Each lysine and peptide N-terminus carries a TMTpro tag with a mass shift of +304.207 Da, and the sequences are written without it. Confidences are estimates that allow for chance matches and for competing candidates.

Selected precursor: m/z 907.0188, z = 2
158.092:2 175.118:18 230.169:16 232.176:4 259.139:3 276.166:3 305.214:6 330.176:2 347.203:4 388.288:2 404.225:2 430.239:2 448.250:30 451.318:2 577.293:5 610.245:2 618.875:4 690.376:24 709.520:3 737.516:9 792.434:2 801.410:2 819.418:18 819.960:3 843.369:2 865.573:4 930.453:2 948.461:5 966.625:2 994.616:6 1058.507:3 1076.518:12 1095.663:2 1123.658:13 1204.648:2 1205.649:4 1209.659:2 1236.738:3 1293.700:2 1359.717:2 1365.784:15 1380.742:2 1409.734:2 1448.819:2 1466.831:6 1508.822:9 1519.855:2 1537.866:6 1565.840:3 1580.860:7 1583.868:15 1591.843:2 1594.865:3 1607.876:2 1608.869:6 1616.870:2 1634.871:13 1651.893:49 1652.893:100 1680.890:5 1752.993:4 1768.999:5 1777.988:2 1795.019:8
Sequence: KQEELETATR, 99%
PTMs: only the fixed ones
Precursor error: -0.4 ppm
Share of listed intensity explained: 44%
Backbone bonds with an ion: 9 of 9
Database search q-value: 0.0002
Protein's organism: Mus musculus
Measured neutral mass: 1812.023 Da
Fragment assignments: y1 at 175.118; y2 at 276.166; y3 at 347.203; y4 at 448.250; y5 at 577.293; y6 at 690.376; y7 at 819.418; y8 at 948.461; y9 at 1076.518; b1 at 737.516; b2 at 865.573; b3 at 994.616; b4 at 1123.658; b5 at 1236.738; b5(2+) at 618.875; b6 at 1365.784; b7 at 1466.831; b8 at 1537.866; b9(2+) at 819.960; y1-NH3 at 158.092; y2-NH3 at 259.139; y3-NH3 at 330.176; y4-H2O at 430.239; y7-H2O at 801.410; y8-H2O at 930.453; y9-H2O at 1058.507; b7-H2O at 1448.819; b8-H2O at 1519.855; a1 at 709.520; a3 at 966.625; a4 at 1095.663; intact tag at 305.214

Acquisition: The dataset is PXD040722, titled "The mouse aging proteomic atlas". Sampled organism(s): Mus musculus. Experimental condition: strain: C57BL/6J; genotype: wild type; mixed in run: ages 6, 15, 24 and 30 months. Protease for the digest: trypsin. Spectrometer: Orbitrap Fusion Lumos.